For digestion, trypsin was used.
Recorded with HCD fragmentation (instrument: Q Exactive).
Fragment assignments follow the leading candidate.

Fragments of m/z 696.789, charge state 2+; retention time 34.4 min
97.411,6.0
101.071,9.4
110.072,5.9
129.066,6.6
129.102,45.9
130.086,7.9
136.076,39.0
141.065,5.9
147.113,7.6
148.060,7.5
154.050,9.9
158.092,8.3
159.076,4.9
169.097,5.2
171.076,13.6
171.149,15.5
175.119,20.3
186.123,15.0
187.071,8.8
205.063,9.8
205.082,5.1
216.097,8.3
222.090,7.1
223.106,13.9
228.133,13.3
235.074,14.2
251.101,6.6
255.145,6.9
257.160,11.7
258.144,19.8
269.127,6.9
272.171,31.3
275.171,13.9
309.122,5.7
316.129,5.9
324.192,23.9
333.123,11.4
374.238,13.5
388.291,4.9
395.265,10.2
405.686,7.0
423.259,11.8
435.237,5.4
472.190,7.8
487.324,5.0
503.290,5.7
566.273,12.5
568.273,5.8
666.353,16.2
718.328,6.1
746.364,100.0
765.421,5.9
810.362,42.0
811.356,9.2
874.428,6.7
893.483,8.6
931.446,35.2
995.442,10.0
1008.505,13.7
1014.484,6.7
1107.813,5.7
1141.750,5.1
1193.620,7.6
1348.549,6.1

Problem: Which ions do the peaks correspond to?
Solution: 175.119 y_1 +R, 272.171 y_2 +P, 435.237 y_3 +Y, 566.273 y_4 +M, 810.362 y_6 +PM[Oxidation], 405.686 y_6²⁺, 995.442 y_8 +GQ, 251.101 b_2 +YS, 158.092 y_1-NH3, 255.145 y_2-NH3, 746.364 y_6-CH4SO, 874.428 y_7-CH4SO, 931.446 y_8-CH4SO, 223.106 a_2, 333.123 int M[Oxidation]GQ, 101.071 immonium Q, 136.076 immonium Y

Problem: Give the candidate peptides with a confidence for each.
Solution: YSM[Oxidation]GQPM[Oxidation]MYPR (0.95)

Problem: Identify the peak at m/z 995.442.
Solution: Ion: y_8. m/z: 995.442. Corresponds to the last 8 residues (GQPMMYPR), charge 1+.

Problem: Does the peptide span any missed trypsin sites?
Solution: None present.

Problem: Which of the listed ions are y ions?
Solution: y1, y2, y3, y4, y6 and y8.